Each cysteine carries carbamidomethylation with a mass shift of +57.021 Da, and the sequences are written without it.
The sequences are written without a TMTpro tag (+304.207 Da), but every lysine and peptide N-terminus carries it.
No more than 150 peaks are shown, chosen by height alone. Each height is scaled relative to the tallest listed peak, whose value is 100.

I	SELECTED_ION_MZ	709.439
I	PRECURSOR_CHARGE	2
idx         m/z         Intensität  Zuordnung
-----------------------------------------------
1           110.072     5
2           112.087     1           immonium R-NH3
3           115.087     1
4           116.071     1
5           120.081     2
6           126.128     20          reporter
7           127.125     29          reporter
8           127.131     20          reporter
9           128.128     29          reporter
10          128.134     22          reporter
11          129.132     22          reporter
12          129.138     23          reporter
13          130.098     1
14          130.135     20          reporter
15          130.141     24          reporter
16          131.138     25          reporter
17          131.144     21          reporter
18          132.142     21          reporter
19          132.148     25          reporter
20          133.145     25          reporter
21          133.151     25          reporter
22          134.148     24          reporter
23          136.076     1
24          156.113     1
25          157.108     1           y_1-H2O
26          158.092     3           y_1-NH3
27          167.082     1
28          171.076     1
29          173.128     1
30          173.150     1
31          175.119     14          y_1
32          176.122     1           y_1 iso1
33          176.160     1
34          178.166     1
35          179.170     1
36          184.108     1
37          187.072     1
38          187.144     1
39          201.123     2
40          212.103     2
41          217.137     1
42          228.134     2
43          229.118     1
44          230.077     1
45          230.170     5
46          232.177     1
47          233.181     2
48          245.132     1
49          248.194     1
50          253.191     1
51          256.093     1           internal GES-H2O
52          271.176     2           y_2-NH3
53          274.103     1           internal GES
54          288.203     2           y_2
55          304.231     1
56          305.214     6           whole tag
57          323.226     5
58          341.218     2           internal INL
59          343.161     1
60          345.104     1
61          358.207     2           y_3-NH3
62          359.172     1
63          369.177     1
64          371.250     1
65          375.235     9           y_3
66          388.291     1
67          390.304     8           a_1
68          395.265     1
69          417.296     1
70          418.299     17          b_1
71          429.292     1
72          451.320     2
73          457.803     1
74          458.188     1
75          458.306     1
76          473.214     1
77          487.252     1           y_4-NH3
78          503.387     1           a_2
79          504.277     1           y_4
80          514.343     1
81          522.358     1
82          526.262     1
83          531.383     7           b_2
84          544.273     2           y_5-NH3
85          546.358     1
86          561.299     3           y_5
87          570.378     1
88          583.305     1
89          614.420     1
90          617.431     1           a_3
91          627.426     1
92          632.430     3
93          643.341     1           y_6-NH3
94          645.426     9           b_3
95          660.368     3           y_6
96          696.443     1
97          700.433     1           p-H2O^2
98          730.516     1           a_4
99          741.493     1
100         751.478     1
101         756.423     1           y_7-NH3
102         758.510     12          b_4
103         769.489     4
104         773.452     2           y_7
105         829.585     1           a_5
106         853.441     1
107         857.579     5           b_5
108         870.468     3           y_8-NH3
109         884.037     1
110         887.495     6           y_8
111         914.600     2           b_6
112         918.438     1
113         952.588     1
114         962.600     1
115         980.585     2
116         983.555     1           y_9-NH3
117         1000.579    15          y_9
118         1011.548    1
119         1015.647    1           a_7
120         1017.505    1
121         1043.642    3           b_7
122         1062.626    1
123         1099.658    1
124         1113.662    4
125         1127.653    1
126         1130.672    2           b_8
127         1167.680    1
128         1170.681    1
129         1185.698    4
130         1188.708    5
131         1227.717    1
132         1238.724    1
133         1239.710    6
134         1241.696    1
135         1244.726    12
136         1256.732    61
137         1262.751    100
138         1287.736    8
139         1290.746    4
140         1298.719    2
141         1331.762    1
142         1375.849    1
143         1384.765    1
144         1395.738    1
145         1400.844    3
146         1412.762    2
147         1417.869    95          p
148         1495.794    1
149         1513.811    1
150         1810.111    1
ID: IINLVGESLR (near certain, 99%)
Chemical formula: C57[13C]7H113N15[15N]2O18
Theoretical neutral mass: 1416.8625 Da
Explained intensity: 68%
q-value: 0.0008
Protein match: BCL2-associated athanogene 6 (BAG6, A0A9F2R7K7)
Protein's organism: Python bivittatus

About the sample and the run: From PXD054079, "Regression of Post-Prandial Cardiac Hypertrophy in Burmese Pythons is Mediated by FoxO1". The sample material stems from Python bivittatus. Peptides were produced with trypsin as the protease. Source instrument: Q Exactive HF-X. Multiply charged fragments may be listed at their singly charged m/z, since the data were charge-deconvoluted.